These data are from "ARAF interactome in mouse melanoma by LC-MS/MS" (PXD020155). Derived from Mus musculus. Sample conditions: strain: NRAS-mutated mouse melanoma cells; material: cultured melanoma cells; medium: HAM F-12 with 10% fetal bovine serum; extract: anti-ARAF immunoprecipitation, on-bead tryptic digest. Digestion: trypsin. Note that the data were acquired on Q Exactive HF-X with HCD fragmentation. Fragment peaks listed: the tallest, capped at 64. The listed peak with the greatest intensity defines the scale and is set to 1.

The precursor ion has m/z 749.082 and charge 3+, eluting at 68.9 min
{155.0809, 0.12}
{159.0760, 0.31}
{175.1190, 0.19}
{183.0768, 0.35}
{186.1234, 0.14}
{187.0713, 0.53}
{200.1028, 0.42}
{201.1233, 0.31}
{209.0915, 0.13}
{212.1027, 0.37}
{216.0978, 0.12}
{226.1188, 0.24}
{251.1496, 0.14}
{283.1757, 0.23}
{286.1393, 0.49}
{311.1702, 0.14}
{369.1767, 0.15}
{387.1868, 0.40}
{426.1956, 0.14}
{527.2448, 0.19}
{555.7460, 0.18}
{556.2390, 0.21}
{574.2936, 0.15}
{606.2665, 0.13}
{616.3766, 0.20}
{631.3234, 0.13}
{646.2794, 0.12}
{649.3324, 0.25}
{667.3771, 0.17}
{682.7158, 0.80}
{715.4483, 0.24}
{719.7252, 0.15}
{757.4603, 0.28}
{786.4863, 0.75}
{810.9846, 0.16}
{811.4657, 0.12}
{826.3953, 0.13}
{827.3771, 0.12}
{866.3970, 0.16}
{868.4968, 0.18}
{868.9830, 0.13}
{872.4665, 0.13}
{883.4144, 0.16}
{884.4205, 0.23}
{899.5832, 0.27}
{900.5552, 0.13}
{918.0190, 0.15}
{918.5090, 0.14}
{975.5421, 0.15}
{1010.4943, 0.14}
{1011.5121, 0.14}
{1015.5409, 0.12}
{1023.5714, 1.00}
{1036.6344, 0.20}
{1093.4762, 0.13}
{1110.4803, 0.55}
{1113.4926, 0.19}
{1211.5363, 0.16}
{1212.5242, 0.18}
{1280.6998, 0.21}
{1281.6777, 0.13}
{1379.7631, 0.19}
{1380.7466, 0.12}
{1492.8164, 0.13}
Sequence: AQPNVDKLVEDHLAVQSLIR
Assignment confidence: near certain, 99%
Modified residues: none
Formula: C98H165N29O31
Share of listed intensity explained: 38%
Backbone bonds with an ion: 12 of 19
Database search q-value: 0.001
Protein: 2-oxoglutarate dehydrogenase complex component E1 (Ogdh, Q60597)
Residues: 116-135
Protein's organism: Mus musculus
Neutral mass: 2244.224 Da
Specificity: one end was not made by the enzyme
Order not shown by the fragments: A1-Q2, P3-N4, K7-L8, E10-D11, Q16-I19
Ions assigned: 175.1190 y(1), 183.0768 b(2)-NH3, 200.1028 b(2), 311.1702 int(PNV), 616.3766 y(5), 667.3771 int(PNVDKL), 682.7158 y(18)+++, 715.4483 y(6), 786.4863 y(7), 810.9846 y(14)++, 868.4968 y(15)++, 899.5832 y(8), 918.0190 y(16)++, 1023.5714 y(18)++, 1036.6344 y(9), 1280.6998 y(11), 1379.7631 y(12)